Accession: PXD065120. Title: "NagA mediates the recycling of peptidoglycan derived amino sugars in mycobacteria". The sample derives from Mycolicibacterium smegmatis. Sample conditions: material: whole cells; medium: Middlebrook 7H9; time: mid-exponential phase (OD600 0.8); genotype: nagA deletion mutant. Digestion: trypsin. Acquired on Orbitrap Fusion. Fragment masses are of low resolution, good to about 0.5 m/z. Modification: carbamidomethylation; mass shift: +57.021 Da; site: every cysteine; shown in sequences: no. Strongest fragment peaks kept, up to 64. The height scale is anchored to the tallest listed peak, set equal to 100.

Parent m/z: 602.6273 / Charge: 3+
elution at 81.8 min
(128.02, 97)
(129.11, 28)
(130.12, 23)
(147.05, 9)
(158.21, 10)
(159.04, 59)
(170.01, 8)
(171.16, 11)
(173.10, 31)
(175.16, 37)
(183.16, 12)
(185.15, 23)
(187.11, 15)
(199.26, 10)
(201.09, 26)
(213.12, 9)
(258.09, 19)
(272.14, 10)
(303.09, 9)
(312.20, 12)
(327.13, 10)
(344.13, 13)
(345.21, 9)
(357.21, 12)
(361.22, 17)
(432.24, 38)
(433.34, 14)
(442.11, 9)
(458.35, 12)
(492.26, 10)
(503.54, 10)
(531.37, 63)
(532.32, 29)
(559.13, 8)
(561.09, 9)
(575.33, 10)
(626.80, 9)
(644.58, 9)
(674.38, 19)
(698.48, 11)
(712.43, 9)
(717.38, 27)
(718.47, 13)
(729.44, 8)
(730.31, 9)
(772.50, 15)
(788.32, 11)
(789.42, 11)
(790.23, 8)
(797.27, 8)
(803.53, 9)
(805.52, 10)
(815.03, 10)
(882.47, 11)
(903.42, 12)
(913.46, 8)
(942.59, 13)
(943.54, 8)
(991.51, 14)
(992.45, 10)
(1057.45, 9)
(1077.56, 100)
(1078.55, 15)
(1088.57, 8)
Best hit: LSEQNLDHMVM(ox)GIFR
Est. probability: 55%
Not ruled out: LSEQNLDHM(ox)VMGIFR (30%)
Too few site-determining ions to place the modification firmly.
Precursor neutral mass: 1804.860 Da
What each peak is for the leading candidate:
m/z 175.16: y1
m/z 173.10: a2
m/z 201.09: b2
m/z 183.16: b2-H2O
m/z 458.35: b4
m/z 312.20: b3-H2O
m/z 492.26: y4
m/z 803.53: y13++